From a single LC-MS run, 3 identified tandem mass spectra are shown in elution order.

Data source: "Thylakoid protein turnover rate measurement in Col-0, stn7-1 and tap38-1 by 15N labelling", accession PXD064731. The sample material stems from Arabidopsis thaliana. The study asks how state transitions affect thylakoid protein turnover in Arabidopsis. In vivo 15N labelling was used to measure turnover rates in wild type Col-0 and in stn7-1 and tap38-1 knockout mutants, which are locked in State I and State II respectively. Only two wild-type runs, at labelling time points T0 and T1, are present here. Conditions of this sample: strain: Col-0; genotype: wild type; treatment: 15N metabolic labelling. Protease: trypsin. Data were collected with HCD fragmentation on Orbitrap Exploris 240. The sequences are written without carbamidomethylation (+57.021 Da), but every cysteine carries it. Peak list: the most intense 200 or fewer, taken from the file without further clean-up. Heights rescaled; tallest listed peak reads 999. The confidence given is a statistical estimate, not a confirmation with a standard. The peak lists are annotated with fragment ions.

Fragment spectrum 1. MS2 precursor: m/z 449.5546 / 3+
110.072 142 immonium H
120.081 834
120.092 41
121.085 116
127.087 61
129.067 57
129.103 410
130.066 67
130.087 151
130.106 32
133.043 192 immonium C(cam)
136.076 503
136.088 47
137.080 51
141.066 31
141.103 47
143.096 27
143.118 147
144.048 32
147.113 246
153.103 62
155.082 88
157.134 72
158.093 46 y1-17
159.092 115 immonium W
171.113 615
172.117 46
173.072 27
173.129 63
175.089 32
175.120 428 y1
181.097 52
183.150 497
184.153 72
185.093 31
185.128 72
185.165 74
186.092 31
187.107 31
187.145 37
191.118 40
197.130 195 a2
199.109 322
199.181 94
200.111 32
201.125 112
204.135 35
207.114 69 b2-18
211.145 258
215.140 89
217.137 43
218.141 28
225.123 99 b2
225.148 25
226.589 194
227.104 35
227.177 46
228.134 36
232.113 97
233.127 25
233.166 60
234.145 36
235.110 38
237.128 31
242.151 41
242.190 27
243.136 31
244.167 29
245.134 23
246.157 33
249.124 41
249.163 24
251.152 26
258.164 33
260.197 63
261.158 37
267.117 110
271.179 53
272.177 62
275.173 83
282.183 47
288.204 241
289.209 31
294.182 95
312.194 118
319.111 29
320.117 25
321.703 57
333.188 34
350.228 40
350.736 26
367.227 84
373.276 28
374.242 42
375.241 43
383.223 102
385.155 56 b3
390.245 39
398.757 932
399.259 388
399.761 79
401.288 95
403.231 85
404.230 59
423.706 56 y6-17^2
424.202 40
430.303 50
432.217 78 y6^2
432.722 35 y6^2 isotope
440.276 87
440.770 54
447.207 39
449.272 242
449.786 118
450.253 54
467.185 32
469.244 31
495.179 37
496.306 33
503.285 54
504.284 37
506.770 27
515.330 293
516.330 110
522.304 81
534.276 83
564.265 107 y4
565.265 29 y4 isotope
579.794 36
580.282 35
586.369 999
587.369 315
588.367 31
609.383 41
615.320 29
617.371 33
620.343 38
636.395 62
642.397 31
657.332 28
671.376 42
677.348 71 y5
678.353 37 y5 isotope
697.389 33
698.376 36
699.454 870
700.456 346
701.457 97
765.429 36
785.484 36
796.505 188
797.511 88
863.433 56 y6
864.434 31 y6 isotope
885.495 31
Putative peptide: (pyro)-QLCVWIDHHR, 0.90
Matched intensity: 11%; Precursor neutral mass: 1345.642 Da; Order not shown by the fragments: Q1-L2, D7-H9

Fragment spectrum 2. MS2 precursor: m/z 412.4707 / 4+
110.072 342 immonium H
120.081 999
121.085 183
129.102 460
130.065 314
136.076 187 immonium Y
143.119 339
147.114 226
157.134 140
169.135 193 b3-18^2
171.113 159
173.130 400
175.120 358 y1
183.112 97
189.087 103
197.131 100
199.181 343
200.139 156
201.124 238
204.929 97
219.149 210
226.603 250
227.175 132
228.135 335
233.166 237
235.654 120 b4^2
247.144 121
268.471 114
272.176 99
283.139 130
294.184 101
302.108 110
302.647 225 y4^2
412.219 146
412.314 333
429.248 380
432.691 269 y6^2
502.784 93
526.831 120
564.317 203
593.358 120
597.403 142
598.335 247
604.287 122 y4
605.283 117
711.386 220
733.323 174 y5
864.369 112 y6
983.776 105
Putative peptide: LKLDLSLMEHYER, 0.90
Matched intensity: 20%; Precursor neutral mass: 1645.854 Da; Order not shown by the fragments: L1-D4, L5-L7, H10-E12

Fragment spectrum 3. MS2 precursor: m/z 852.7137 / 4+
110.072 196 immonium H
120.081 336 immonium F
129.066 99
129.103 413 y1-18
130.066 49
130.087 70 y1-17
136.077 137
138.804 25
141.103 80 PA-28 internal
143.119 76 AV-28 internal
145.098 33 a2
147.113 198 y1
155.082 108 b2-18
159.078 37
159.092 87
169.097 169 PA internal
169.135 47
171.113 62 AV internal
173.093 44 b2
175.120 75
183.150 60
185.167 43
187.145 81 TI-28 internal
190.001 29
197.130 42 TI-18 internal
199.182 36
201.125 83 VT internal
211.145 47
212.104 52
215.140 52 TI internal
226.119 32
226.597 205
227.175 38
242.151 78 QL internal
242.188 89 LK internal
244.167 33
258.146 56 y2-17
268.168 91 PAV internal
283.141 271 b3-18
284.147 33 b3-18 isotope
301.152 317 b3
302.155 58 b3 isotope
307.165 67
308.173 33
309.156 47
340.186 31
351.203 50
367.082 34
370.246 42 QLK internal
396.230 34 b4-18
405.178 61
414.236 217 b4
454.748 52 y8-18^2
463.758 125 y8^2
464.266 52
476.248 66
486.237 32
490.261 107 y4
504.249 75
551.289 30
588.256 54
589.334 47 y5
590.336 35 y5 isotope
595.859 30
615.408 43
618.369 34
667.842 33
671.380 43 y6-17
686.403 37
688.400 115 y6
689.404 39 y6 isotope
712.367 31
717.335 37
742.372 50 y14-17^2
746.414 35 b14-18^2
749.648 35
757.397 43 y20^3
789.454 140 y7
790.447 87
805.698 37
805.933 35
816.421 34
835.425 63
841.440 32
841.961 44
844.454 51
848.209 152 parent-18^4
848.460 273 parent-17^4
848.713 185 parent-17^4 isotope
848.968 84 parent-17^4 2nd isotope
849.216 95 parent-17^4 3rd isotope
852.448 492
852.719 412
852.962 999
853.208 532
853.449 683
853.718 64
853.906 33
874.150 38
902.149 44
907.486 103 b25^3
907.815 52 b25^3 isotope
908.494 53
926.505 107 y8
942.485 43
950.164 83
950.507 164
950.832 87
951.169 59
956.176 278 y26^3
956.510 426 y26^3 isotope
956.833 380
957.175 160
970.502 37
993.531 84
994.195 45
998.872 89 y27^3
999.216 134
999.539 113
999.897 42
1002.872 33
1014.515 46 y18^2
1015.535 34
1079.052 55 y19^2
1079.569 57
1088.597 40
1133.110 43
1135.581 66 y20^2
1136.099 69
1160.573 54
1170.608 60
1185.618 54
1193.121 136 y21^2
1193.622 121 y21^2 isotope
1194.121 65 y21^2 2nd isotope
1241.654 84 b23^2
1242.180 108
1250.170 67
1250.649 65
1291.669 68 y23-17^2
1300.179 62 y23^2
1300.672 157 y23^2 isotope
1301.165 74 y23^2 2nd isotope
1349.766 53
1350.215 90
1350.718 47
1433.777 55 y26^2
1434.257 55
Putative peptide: ATQLKPAVTIDLEELEREGLGFAHTVVSQQK, 0.99
Matched intensity: 46%; Precursor neutral mass: 3406.826 Da; Order not shown by the fragments: A1-T2, P6-V8, T9-I10, E14-A23, S28-Q30